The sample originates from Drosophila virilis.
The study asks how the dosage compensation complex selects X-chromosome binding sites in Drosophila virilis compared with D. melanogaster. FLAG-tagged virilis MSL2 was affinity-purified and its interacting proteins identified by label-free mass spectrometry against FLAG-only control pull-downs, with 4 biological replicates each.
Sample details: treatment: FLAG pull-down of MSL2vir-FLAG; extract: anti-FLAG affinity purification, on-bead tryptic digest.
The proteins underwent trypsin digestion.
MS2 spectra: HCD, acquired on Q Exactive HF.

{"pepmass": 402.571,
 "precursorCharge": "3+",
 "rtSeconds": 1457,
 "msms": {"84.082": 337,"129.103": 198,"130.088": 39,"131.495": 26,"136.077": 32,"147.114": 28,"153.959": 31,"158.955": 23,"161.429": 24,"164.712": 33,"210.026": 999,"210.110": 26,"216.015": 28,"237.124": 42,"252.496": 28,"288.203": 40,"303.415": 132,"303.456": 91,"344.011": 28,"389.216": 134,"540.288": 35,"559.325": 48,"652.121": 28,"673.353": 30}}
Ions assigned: y(1) +K = 147.114, y(4) +ANG = 389.216, y(6) +AV = 559.325, y(7) +N = 673.353, y(1)-H2O = 129.103, y(1)-NH3 = 130.088, immonium K-NH3 = 84.082, immonium Y = 136.077
Ranked matches:
- KYLKNAVANGK (fairly high)
Mods: none | Chemical formula: C54H92N16O15 | Monoisotopic mass: 1204.6928 Da | Backbone bonds with an ion: 4 of 10 | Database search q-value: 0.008 | Stretches of unproven order: K1-K4, A6-V7, A8-G10